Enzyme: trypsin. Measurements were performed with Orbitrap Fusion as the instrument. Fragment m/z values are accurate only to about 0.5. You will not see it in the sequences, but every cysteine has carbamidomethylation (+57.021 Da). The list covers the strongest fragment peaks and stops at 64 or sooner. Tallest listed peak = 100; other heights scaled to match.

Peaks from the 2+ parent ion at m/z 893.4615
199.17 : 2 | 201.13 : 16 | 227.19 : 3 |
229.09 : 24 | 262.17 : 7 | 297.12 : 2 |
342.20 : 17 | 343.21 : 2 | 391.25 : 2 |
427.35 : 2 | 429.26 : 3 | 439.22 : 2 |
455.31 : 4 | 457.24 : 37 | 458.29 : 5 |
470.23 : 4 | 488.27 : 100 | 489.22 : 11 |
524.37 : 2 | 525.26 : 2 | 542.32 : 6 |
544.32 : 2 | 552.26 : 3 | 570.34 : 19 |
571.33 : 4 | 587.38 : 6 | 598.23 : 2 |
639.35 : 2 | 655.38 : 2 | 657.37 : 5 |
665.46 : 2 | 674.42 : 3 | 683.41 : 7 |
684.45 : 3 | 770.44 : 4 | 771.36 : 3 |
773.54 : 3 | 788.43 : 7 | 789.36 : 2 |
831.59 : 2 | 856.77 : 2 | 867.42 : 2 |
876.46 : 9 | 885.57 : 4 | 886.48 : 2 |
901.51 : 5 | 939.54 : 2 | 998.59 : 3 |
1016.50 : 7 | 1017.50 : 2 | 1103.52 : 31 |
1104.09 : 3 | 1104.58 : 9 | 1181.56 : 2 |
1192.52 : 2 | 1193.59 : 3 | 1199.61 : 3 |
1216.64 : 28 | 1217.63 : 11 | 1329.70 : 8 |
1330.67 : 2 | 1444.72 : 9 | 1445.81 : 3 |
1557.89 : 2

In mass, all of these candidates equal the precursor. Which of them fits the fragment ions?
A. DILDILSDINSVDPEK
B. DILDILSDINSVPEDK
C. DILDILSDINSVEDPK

The answer is B. Matched b and y ions stand at 22 for A, 24 for B and 22 for C.

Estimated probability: 0.99
Matched peaks:
201.13	a2
229.09	b2
262.17	y2
342.20	b3
391.25	y3
429.26	a4
439.22	b4-H2O
457.24	b4
458.29	b4 13C
470.23	y4-H2O
488.27	y4
489.22	y4 13C
542.32	a5
570.34	b5
571.33	b5 13C
587.38	y5
655.38	a6
657.37	y6-NH3
665.46	b6-H2O
674.42	y6
683.41	b6
684.45	b6 13C
788.43	y7
789.36	y7 13C
867.42	b8-H2O
885.57	b8
886.48	b8 13C
901.51	y8
1016.50	y9
1017.50	y9 13C
1103.52	y10
1181.56	b11-H2O
1216.64	y11
1217.63	y11 13C
1329.70	y12
1330.67	y12 13C
1444.72	y13
1445.81	y13 13C